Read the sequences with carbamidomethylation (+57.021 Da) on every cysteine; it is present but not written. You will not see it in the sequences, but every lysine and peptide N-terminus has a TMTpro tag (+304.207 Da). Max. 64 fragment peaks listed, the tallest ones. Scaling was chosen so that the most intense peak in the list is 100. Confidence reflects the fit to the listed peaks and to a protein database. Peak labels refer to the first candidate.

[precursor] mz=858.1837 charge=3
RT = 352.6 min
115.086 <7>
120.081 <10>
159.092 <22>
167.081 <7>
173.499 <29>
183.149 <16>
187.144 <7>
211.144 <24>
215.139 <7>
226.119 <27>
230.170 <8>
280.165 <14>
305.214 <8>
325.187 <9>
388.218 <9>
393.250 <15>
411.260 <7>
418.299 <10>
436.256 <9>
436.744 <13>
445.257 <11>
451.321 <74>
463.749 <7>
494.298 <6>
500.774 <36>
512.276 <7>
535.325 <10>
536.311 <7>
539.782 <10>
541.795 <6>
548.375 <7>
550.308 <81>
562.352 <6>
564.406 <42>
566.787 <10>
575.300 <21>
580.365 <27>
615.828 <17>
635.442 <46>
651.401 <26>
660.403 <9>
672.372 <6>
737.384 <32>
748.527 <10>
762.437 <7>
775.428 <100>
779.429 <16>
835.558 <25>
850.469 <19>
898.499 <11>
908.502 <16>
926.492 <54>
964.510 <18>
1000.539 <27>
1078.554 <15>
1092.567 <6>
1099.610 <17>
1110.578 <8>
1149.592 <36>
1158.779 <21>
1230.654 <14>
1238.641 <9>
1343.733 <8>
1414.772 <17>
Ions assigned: tag ion = 305.214, int PQV = 325.187, int PLIS = 411.260, b1 = 418.299, y1 = 451.321, y2 = 564.406, y3 = 635.442, b3 = 660.403, y4 = 748.527, b4 = 775.428, y5 = 835.558, b6 = 1000.539, b7 = 1099.610, y8 = 1158.779, b8 = 1230.654, b9 = 1343.733, b10 = 1414.772
Ranking:
* INQDPQVMLAPLISIALK, very strong, 99%
PTMs: only the fixed ones
Calculated mass: 2571.5319 Da
Precursor mass error: -1.0 ppm
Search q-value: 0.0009
Protein's organism: Mus musculus
Precursor neutral mass: 2571.529 Da
Probably co-isolated: MVSDINNAWGCLEQAEK (3+, m/z 858.44): b2 = 535.325, y2 = 580.365, y3 = 651.401, b4 = 737.384, b5 = 850.469, y5 = 908.502, b6 = 964.510, b7 = 1078.554, b8 = 1149.592, y8 = 1238.641

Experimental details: The sample was obtained from Mus musculus. Proteins were proteolysed with trypsin. Run on Orbitrap Fusion, fragmented with HCD.